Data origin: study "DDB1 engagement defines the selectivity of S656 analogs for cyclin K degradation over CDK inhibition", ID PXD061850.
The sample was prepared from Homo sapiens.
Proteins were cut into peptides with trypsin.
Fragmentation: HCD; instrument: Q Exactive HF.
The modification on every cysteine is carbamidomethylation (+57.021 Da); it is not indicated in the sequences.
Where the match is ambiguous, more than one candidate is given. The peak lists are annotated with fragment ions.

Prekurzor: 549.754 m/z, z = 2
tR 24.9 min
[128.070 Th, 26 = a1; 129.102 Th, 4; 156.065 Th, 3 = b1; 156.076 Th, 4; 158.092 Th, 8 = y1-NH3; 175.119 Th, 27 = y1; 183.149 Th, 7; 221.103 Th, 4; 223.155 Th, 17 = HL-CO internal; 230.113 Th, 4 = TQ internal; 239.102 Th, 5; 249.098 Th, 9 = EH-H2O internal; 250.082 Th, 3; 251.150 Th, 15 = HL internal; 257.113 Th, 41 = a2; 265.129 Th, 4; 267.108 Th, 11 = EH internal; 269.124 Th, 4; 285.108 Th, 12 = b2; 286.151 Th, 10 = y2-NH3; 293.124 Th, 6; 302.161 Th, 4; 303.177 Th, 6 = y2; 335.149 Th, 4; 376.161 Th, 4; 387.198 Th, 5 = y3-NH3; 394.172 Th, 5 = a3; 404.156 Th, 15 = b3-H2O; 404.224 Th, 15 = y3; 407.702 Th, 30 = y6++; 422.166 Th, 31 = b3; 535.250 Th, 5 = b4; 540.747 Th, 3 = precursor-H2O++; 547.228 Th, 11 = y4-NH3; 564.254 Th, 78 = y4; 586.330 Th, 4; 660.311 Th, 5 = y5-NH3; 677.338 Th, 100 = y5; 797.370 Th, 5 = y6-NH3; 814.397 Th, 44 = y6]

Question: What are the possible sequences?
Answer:
1) [Delta:H(2)C(2)]-EEHLCTQR | 90%

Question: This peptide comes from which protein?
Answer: Isoform 2 of Tropomyosin alpha-3 chain (TPM3, P06753-2), residues 229 to 236.

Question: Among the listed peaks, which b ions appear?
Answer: b1, b2, b3 and b4.

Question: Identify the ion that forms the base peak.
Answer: m/z 677.338 = y5; the last 5 residues (LCTQR), charge 1+.